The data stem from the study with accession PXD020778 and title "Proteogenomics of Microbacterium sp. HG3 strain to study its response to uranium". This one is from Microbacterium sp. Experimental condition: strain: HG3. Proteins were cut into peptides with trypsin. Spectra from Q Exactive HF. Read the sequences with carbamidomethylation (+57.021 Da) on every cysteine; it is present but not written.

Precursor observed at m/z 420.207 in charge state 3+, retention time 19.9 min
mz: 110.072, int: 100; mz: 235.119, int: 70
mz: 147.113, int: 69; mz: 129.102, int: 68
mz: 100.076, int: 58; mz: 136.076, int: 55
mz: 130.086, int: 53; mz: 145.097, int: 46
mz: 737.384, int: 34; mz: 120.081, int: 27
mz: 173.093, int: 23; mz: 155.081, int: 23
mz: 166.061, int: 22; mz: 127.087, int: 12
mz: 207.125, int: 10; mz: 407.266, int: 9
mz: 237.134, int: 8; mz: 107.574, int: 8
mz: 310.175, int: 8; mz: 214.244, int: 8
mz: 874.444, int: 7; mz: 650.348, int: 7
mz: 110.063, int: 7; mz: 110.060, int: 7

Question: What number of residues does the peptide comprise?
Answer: Length: 12 residues.

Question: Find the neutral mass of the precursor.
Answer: 1257.599 Da, from (m/z − 1.00728) × 3.

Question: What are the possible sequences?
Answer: ATDPHSGADFIK
Est. probability: 0.99

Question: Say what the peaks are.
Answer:
ion	m/z
H immonium	110.072
int PH	235.119
y1	147.113
y1-H2O	129.102
y1-NH3	130.086
a2	145.097
y7	737.384
F immonium	120.081
b2	173.093
b2-H2O	155.081
int PH-CO	207.125
y3	407.266
y8	874.444
y6	650.348